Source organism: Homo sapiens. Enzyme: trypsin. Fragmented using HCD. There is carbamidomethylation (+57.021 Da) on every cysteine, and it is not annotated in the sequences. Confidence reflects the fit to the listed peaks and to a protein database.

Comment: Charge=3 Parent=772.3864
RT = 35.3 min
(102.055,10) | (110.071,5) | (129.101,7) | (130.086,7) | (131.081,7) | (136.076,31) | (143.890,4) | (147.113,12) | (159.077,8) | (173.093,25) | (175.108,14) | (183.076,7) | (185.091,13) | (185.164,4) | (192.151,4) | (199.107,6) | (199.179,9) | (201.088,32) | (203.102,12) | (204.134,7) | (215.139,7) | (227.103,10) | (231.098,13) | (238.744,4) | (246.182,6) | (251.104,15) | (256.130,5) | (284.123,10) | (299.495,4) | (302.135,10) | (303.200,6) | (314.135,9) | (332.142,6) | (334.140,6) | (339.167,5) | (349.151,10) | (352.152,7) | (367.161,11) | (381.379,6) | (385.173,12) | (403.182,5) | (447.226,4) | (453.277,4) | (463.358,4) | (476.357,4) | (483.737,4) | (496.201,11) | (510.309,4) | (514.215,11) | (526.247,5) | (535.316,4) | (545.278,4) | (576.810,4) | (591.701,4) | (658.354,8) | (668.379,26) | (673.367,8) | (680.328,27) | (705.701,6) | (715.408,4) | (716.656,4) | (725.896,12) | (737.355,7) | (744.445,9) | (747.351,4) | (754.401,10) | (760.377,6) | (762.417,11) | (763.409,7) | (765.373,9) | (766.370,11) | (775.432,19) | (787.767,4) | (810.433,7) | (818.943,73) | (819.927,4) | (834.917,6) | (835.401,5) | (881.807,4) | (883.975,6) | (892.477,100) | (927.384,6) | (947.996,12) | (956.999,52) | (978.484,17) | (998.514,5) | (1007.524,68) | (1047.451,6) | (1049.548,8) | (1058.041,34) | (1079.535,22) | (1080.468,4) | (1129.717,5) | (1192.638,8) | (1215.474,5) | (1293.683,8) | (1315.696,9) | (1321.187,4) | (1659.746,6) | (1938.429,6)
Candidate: EATTEFSVDARALTQTGGPHVK
Match confidence: 0.90
Modified residues: none; Chemical formula: C99H159N29O35; Precursor error: -7.8 ppm; Cleavages seen: 10 of 21; Protein's organism: Homo sapiens; Neutral mass: 2314.137 Da; Residues whose order the peaks leave open: E1-A2, A10-H20
Identified fragments: 102.06: a1, 110.07: imm H, 129.10: y1-H2O, 130.09: y1-NH3, 131.08: internal TG-CO, 147.11: y1, 159.08: internal TG, 173.09: a2, 175.11: internal TT-CO, 183.08: b2-H2O, 185.09: internal TT-H2O, 201.09: b2, 203.10: internal TT, 215.14: internal LT, 231.10: internal TE, 246.18: y2, 284.12: b3-H2O, 302.14: b3, 385.17: b4-H2O, 403.18: b4, 514.22: b5-H2O, 668.38: y13++, 705.70: y20+++, 725.90: y14++, 775.43: y15++, 810.43: y16-NH3++, 818.94: y16++, 883.98: y17-NH3++, 892.48: y17++, 948.00: y18-H2O++, 957.00: y18++, 998.51: y19-H2O++, 1007.52: y19++, 1058.04: y20++